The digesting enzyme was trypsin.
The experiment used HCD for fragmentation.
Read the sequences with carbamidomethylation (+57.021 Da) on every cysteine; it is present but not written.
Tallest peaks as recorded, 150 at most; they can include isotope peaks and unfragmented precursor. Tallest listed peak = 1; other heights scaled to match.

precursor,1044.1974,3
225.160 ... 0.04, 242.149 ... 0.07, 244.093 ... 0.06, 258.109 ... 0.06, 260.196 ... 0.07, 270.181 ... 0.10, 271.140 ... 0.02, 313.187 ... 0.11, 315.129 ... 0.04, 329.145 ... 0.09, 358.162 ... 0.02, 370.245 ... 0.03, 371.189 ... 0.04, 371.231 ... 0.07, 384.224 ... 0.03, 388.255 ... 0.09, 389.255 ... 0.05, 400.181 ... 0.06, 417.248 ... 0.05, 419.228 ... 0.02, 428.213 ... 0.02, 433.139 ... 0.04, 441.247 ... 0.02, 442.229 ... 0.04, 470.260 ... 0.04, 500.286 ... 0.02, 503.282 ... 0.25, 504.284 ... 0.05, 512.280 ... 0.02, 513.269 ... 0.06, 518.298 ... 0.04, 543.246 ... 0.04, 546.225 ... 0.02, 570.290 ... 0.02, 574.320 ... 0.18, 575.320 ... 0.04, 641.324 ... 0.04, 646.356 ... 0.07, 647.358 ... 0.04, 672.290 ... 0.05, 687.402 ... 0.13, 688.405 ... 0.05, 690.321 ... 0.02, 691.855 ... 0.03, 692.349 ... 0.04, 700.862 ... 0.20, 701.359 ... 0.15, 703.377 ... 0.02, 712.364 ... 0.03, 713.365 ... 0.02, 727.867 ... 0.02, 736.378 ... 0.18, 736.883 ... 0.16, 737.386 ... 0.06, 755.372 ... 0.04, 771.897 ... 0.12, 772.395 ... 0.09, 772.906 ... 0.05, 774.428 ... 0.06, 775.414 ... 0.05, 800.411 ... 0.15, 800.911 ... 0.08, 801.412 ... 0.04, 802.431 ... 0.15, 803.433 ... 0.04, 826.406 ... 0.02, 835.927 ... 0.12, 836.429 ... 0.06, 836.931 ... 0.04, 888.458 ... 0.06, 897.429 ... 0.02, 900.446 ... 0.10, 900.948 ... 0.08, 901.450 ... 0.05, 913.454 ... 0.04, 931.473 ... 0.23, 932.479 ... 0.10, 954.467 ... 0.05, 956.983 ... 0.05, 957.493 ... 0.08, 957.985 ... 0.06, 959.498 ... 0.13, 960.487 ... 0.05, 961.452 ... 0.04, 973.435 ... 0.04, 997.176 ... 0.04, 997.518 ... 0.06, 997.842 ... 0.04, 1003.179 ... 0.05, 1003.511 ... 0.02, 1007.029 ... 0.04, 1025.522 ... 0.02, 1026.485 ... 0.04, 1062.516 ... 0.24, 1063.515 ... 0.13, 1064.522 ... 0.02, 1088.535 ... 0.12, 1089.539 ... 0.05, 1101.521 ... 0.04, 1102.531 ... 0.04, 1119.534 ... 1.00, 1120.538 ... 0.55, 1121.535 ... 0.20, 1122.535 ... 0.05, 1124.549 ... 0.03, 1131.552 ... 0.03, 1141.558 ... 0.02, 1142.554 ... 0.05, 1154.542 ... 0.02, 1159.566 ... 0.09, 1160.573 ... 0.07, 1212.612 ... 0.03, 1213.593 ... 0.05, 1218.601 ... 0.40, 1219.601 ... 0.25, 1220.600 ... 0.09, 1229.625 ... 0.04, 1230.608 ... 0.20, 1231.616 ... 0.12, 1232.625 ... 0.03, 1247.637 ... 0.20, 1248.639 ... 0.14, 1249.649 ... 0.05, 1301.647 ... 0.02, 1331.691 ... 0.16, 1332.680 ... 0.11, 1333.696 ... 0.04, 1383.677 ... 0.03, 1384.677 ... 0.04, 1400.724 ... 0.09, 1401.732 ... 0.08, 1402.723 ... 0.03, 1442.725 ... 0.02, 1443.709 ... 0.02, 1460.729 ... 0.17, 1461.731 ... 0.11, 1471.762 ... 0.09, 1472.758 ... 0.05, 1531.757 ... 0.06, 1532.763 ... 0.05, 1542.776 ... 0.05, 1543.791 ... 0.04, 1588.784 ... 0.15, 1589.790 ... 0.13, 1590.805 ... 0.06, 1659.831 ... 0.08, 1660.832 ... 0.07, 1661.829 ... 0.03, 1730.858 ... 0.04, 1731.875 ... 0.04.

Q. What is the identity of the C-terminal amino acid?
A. The residue is lysine (K).

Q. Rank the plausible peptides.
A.
- VAVFTQGANAEAAK(+42.01)AAGAELVGMEDLADQIK (strong, 90%)

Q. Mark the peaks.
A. 260.196 -> y2+, 388.255 -> y3+, 503.282 -> y4+, 574.320 -> y5+, 687.402 -> y6+, 802.431 -> y7+, 931.473 -> y8+, 1062.516 -> y9+, 1119.534 -> y10+, 1218.601 -> y11+, 1331.691 -> y12+, 1460.729 -> y13+, 1531.757 -> y14+, 1588.784 -> y15+, 1659.831 -> y16+, 1730.858 -> y17+, 954.467 -> y28+++, 270.181 -> b3+, 417.248 -> b4+, 518.298 -> b5+, 646.356 -> b6+, 703.377 -> b7+, 888.458 -> b9+, 959.498 -> b10+, 1088.535 -> b11+, 1159.566 -> b12+, 1230.608 -> b13+, 1400.724 -> b14+, 700.862 -> b14++, 1471.762 -> b15+, 736.378 -> b15++, 1542.776 -> b16+, 771.897 -> b16++, 800.411 -> b17++, 835.927 -> b18++, 900.446 -> b19++, 956.983 -> b20++, 370.245 -> y3-H2O+, 371.231 -> y3-NH3+, 913.454 -> y8-H2O+, 1101.521 -> y10-H2O+, 1442.725 -> y13-H2O+, 1443.709 -> y13-NH3+, 500.286 -> b5-H2O+, 1141.558 -> b12-H2O+, 1142.554 -> b12-NH3+, 1212.612 -> b13-H2O+, 1213.593 -> b13-NH3+, 1383.677 -> b14-NH3+, 691.855 -> b14-H2O++, 692.349 -> b14-NH3++, 727.867 -> b15-NH3++, 389.255 -> a4+, 242.149 -> int(AK(+42.01)), 244.093 -> int(DQ), 258.109 -> int(GAE), 271.140 -> int(AAGA), 313.187 -> int(AAK(+42.01)), 315.129 -> int(NAE), 329.145 -> int(AGAE), 358.162 -> int(EDL), 371.189 -> int(GAEL), 384.224 -> int(AAK(+42.01)A), 419.228 -> int(AVFT), 428.213 -> int(LADQ), 433.139 -> int(GMED), 442.229 -> int(EAAK(+42.01)), 504.284 -> y4+ iso1, 575.320 -> y5+ iso1, 647.358 -> b6+ iso1, 688.405 -> y6+ iso1, 701.359 -> b14++ iso1, 736.883 -> b15++ iso1, 737.386 -> b15++ iso2, 772.395 -> b16++ iso1, 800.911 -> b17++ iso1, 801.412 -> b17++ iso2, 803.433 -> y7+ iso1, 836.429 -> b18++ iso1, 836.931 -> b18++ iso2, 900.948 -> b19++ iso1, 901.450 -> b19++ iso2, 932.479 -> y8+ iso1, 957.493 -> b20++ iso1, 1063.515 -> y9+ iso1, 1064.522 -> y9+ iso2, 1089.539 -> b11+ iso1, 1102.531 -> y10-H2O+ iso1, 1120.538 -> y10+ iso1, 1121.535 -> y10+ iso2, 1122.535 -> y10+ iso3, 1160.573 -> b12+ iso1, 1219.601 -> y11+ iso1, 1220.600 -> y11+ iso2, 1231.616 -> b13+ iso1, 1232.625 -> b13+ iso2, 1384.677 -> b14-NH3+ iso1, 1401.732 -> b14+ iso1, 1402.723 -> b14+ iso2, 1461.731 -> y13+ iso1, 1472.758 -> b15+ iso1, 1532.763 -> y14+ iso1, 1543.791 -> b16+ iso1, 1589.790 -> y15+ iso1, 1590.805 -> y15+ iso2, 1660.832 -> y16+ iso1, 1661.829 -> y16+ iso2, 1731.875 -> y17+ iso1